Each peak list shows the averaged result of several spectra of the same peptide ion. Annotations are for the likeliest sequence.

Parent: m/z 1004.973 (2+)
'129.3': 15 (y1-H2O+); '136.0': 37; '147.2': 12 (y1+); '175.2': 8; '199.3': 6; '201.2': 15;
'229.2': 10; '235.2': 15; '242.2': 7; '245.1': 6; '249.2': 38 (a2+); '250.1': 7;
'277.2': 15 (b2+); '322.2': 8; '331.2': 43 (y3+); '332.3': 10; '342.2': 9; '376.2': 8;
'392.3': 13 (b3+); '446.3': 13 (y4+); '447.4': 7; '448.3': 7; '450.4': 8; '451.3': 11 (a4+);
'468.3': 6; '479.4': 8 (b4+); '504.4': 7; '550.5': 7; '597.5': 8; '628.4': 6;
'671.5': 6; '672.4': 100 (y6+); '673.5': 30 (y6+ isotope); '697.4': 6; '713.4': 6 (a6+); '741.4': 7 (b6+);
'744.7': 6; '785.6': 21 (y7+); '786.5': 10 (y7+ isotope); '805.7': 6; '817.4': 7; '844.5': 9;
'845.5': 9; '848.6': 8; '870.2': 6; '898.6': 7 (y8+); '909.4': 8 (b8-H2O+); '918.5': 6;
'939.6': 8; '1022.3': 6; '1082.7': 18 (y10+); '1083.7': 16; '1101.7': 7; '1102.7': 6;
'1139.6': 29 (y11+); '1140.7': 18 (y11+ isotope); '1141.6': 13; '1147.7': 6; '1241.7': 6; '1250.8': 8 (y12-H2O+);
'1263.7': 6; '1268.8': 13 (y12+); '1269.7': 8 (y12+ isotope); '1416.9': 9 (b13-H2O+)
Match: YIDSN[+0.9840]FEGPSLLPEDPSK (99%)
Mods: deamidation on N5; Chemical formula: C90H133N19O33; Calculated mass: 2007.9313 Da; Backbone bonds with an ion: 12 of 17; Residues the ladder does not order: Y1-I2, N5-F6, P9-S10, P13-E14, P16-S17

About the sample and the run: The specimen is from Zea mays. Dissociation method: HCD. Low-resolution MS/MS; allow 0.5 m/z on fragment masses.